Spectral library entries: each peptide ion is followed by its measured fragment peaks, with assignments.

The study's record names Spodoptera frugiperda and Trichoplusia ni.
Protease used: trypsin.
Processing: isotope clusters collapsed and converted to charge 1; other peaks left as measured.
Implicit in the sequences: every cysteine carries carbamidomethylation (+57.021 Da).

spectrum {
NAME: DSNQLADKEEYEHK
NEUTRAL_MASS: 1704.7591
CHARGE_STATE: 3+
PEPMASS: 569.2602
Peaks
110.072;100 = imm H, 115.051;16, 129.066;8, 129.103;92 = y1-18, 130.050;33, 130.087;24 = y1-17
132.077;18, 136.076;24 = imm Y, 139.050;9, 147.113;34 = y1, 156.077;20, 157.061;19
157.134;7, 167.081;7, 175.072;74 = a2, 175.119;27, 181.061;17, 184.072;7 = int(SN-18)
185.056;14 = b2-18, 197.129;9, 198.087;7, 202.083;9 = int(SN), 203.066;26 = b2, 214.155;8
226.083;18, 226.118;17, 243.109;31 = int(NQ), 244.131;10 = int(DK), 266.161;32 = y2-18, 267.110;11 = int(EH)
272.172;10, 284.172;49 = y2, 299.098;10 = b3-18, 317.109;8 = b3, 319.112;9, 334.135;9
356.194;7 = int(NQL), 386.251;8, 395.203;10 = y3-18, 413.214;9 = y3, 445.166;9 = b4, 576.277;22 = y4
630.322;12, 686.826;11 = y11-17^2, 694.317;13, 705.322;15 = y5, 802.368;12, 816.351;19 = y6-18
834.364;34 = y6, 866.365;13, 903.411;13, 962.458;31 = y7, 967.417;11, 1002.413;11
1077.477;17, 1077.485;12 = y8, 1130.509;16, 1137.612;13, 1148.524;52 = y9, 1261.612;28 = y10
1354.629;8, 1373.625;14, 1468.655;11, 1499.573;8
}
Confidence in the match: 0.99